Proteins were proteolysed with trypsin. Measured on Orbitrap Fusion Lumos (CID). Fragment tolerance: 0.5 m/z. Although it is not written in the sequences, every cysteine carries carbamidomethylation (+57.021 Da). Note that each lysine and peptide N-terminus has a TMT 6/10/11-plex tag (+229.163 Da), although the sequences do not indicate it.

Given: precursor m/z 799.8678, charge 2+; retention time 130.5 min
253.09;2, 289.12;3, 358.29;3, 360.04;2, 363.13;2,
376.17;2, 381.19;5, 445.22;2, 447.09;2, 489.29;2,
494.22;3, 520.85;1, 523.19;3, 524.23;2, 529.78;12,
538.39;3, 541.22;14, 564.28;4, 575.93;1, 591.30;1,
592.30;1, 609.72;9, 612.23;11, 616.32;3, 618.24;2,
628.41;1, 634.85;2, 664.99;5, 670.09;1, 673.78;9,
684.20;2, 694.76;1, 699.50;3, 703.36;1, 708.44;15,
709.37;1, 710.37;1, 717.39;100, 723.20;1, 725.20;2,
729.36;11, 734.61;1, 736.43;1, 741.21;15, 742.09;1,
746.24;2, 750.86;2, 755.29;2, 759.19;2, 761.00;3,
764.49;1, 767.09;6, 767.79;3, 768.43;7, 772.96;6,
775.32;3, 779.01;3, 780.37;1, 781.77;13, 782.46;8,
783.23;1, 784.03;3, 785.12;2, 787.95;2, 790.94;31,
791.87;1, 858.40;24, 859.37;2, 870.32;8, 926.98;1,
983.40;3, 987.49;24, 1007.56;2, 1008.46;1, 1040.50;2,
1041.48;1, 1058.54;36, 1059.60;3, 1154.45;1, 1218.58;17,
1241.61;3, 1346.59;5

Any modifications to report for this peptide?
No, there is none to report.

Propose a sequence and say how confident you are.
QSGNLEEACQSF
Estimated confidence: 0.99
Competing matches: none

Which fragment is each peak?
{"358.29": "b1", "381.19": "y3", "523.19": "y4-H2O", "541.22": "y4", "612.23": "y5", "616.32": "b4", "729.36": "b5", "741.21": "y6", "742.09": "y6+i", "790.94": "precursor-H2O^2", "858.40": "b6", "859.37": "b6+i", "870.32": "y7", "983.40": "y8", "987.49": "b7", "1058.54": "b8", "1059.60": "b8+i", "1218.58": "b9", "1241.61": "y11", "1346.59": "b10"}

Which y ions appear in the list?
y3, y4, y5, y6, y7, y8 and y11.

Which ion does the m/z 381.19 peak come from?
The peak at m/z 381.19 is y3: the last 3 residues (QSF), charge 1+.